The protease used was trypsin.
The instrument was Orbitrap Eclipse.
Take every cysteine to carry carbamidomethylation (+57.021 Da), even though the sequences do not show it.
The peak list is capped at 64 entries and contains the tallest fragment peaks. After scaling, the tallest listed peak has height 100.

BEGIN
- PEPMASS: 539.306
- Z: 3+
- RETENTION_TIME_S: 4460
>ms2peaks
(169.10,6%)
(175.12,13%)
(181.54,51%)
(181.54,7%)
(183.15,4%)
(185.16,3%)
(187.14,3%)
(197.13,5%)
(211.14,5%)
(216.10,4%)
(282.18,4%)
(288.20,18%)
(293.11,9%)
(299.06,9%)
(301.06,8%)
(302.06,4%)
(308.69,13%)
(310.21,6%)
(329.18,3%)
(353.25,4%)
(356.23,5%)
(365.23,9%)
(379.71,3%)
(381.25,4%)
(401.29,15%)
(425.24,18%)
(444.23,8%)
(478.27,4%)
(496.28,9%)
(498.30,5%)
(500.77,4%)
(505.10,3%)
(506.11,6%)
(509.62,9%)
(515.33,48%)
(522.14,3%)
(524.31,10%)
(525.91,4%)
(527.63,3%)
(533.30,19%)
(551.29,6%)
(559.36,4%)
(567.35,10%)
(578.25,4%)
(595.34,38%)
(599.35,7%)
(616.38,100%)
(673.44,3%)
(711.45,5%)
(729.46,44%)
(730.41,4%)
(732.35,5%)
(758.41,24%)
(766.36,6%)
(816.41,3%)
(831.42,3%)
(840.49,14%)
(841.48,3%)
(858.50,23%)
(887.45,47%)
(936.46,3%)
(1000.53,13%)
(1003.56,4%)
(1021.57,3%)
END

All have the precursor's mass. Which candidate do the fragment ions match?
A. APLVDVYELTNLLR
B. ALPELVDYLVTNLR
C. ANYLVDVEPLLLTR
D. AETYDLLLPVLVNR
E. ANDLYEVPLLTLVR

A; APLVDVYELTNLLR.

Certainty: firm, 98%
Peak assignments: y5 (616.38); y4 (515.33); b8 (887.45); y6 (729.46); b6 (595.34); b7 (758.41); y7 (858.50); p-H2O^3+ (533.30); y2 (288.20); internal PLVD (425.24); y3 (401.29); y7-H2O (840.49); y1 (175.12); b9 (1000.53); y5^2+ (308.69); a6 (567.35); internal PLVDV (524.31); y6^2+ (365.23); b5 (496.28); internal YE (293.11); y5-NH3 (599.35); internal PLV (310.21); b2 (169.10); internal PL (211.14); y4-NH3 (498.30); y6-H2O^2+ (356.23); y6-H2O (711.45); b4 (381.25); internal PL-CO (183.15); y8-H2O (1003.56); b3 (282.18); internal TN (216.10); b5-H2O (478.27); a4 (353.25); a7 (730.41); internal LTN (329.18); y7-NH3 (841.48); y8 (1021.57)